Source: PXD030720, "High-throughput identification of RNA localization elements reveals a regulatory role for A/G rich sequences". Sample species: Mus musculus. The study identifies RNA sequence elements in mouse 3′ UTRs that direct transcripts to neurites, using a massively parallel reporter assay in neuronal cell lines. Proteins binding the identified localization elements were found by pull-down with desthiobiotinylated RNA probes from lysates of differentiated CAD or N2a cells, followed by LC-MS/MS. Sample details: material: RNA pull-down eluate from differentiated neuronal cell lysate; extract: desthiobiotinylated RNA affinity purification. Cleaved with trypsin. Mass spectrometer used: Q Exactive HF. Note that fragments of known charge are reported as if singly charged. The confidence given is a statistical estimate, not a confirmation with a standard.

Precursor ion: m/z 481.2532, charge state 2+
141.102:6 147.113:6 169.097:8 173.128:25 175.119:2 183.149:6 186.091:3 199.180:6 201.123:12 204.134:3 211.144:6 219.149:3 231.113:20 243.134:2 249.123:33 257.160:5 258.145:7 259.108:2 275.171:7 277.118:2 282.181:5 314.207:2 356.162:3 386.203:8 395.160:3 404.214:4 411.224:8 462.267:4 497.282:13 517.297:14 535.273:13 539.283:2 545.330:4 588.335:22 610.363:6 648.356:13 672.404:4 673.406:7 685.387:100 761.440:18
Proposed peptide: EFPALEQK - very strong
PTMs: none
Elemental formula: C44H68N10O14
Calculated mass: 960.4916 Da
Mass error: +0.2 ppm
Intensity explained: 59%
Bond coverage: 6 of 7
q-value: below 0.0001
Species: Mus musculus
Residues the ladder does not order: E1-F2
Peaks accounted for:
141.102 6 int. PA-CO
147.113 6 y1
169.097 8 int. PA
173.128 25 n/a
175.119 2 n/a
183.149 6 n/a
186.091 3 n/a
199.180 6 n/a
201.123 12 n/a
204.134 3 n/a
211.144 6 n/a
219.149 3 n/a
231.113 20 n/a
243.134 2 int. LE
249.123 33 a2
257.160 5 y2-H2O
258.145 7 y2-NH3
259.108 2 b2-H2O
275.171 7 y2
277.118 2 b2
282.181 5 int. PAL
314.207 2 n/a
356.162 3 b3-H2O
386.203 8 y3-H2O
395.160 3 n/a
404.214 4 y3
411.224 8 int. PALE
462.267 4 n/a
497.282 13 n/a
517.297 14 y4
535.273 13 n/a
539.283 2 int. PALEQ
545.330 4 n/a
588.335 22 y5
610.363 6 n/a
648.356 13 n/a
672.404 4 n/a
673.406 7 n/a
685.387 100 y6
761.440 18 n/a